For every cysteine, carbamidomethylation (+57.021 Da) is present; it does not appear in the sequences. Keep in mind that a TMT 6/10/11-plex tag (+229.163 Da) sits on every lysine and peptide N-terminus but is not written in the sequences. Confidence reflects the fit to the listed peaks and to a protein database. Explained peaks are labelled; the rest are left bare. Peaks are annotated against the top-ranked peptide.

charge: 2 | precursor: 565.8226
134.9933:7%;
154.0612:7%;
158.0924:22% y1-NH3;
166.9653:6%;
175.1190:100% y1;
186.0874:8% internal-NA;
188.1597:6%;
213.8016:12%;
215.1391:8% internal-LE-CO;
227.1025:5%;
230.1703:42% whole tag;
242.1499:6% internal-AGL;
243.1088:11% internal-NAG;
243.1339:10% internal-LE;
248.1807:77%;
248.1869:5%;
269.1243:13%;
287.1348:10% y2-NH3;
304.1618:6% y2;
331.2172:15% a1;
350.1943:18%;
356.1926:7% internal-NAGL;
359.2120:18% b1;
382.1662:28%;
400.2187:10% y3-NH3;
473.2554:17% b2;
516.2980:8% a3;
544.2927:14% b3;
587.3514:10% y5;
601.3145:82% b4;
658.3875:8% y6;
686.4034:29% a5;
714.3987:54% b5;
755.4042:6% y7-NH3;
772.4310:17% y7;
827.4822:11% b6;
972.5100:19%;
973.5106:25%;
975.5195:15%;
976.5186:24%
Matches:
  ENAGLLER (99%)
Modifications: only the fixed ones; Formula: C45[13C]4H84N13[15N]O16; Backbone bonds with an ion: 7 of 7; Protein: IQ motif and Sec7 domain 1 (Iqsec1, A0A1D5RM83); Position in protein: 49-56; Neutral mass: 1129.631 Da; Order not shown by the fragments: none

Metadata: The biological material was derived from Mus musculus. Conditions of this sample: run type: fraction series; material: hippocampus; time: 12 months of age; extract: RIPA-insoluble fraction (8 M urea, 2% SDS); tmt mix: wild type and N40K transgenic; fraction: 25. The peptides come from proteins digested with trypsin. MS/MS on Q Exactive HF, fragmentation by HCD.